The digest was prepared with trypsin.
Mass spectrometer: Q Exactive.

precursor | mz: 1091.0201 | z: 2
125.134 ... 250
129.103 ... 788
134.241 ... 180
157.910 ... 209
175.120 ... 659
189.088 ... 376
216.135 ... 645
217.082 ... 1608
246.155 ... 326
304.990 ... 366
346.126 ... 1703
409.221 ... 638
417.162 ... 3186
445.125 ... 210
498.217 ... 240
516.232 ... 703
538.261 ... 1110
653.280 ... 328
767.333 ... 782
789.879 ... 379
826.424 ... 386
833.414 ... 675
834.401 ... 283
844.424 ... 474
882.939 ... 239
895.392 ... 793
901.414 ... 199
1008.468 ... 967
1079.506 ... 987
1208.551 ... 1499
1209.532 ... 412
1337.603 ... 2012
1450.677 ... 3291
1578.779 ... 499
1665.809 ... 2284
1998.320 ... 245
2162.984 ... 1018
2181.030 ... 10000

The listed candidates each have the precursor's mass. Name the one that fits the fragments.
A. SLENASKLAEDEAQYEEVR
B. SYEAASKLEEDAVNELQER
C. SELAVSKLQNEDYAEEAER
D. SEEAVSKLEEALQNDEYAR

Chosen: D (SEEAVSKLEEALQNDEYAR).

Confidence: confident, 99%
Annotation: 175.120 y1, 189.088 a2, 216.135 int SK, 217.082 b2, 246.155 y2, 346.126 b3, 409.221 y3, 417.162 b4, 498.217 b5-H2O, 516.232 b5, 538.261 y4, 653.280 y5, 767.333 y6, 789.879 y13^2, 826.424 b8-H2O, 833.414 y14^2, 844.424 b8, 882.939 y15^2, 895.392 y7, 1008.468 y8, 1079.506 y9, 1208.551 y10, 1337.603 y11, 1450.677 y12, 1578.779 y13, 1665.809 y14, 2181.030 parent